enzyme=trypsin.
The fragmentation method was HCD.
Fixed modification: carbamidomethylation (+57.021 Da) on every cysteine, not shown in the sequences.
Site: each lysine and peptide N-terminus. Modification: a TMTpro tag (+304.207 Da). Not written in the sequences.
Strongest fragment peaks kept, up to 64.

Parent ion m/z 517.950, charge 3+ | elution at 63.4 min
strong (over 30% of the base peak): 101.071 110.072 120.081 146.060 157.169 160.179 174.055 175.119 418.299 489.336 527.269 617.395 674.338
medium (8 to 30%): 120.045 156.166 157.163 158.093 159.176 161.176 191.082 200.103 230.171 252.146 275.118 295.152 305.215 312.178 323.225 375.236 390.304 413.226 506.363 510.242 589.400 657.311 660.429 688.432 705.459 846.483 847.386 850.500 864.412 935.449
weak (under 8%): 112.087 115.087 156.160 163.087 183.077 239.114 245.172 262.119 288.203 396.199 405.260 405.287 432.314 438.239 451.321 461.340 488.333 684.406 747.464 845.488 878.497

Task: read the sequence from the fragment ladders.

Given a precursor m/z of 517.950 and a charge of 3+, the neutral mass equals 1550.828 Da.

y ladder (C-terminus first), start = water + proton (19.018):
y1 175.119: +156.101 = R
y2 312.178: +137.059 = H
y3 413.226: +101.048 = T
y4 527.269: +114.043 = N
y5 674.338: +147.069 = F
y6 864.412: +190.074 = W(+3.99)
y7 935.449: +71.037 = A
Last y ion to whole peptide (MH+): 616.39 = a stretch that the mass alone does not identify

b series (read from the N-terminus; start 1.007, a proton):
b1 418.299: +417.292 = L/I with the terminal +304.21
b2 489.336: +71.037 = A
b3 617.395: +128.059 = Q
b4 688.432: +71.037 = A

The matching sequence is LAQAW(+3.99)FNTHR, which has a calculated mass of 1550.828 Da. The mass differences alone cannot distinguish L from I.

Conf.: 90%
Matched peaks:
418.299  b1
489.336  b2
175.119  y1
674.338  y5
617.395  b3
110.072  immonium H
527.269  y4
120.081  immonium F
101.071  immonium Q
305.215  cleaved tag
390.304  a1
864.412  y6
413.226  y3
688.432  b4
935.449  y7
312.178  y2
158.093  y1-NH3
510.242  y4-NH3
295.152  y2-NH3
657.311  y5-NH3
847.386  y6-NH3
589.400  a3
200.103  int AQ
262.119  int AW(+3.99)
396.199  y3-NH3
239.114  int TH
112.087  immonium R-NH3
461.340  a2